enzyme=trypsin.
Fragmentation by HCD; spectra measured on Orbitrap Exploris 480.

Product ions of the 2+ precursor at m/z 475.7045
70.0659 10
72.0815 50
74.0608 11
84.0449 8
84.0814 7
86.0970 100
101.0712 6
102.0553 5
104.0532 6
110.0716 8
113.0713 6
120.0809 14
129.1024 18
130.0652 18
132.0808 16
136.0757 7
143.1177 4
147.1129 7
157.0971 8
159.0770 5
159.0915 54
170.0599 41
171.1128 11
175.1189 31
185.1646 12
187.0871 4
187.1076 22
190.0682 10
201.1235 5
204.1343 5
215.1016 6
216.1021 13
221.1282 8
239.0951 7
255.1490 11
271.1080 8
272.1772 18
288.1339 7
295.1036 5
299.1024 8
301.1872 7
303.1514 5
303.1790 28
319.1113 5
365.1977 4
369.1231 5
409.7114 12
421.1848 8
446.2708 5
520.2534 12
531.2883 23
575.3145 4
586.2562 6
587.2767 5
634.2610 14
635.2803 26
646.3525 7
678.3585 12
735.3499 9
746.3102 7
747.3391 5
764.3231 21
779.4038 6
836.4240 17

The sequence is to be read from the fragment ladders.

Charge 2+ and m/z 475.7045 put the neutral mass of the precursor at 949.394 Da.

y ladder as read from the C-terminus, with water plus a proton (19.018) as the base:
y1 175.1189: +156.1011 = R
y3 421.1848: +246.0659 = maybe D + M; order not shown
y4 520.2534: +99.0686 = V
y5 635.2803: +115.0269 = D
y6 764.3231: +129.0428 = E
Step from the last y ion to MH+: 186.08 = W

These singly charged ions give only part of the sequence: WEDV[246.0659 Da]R.

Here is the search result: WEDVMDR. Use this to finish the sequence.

246.0659: MD, 246.067 by calculation
Peptide mass: 949.396 Da (calculated).

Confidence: 99%
Assignments:
72.0815  imm(V)
84.0449  imm(E-H2O)
102.0553  imm(E)
104.0532  imm(M)
159.0915  imm(W)
175.1189  y1
288.1339  a2
421.1848  y3
520.2534  y4
635.2803  y5
746.3102  y6-H2O
764.3231  y6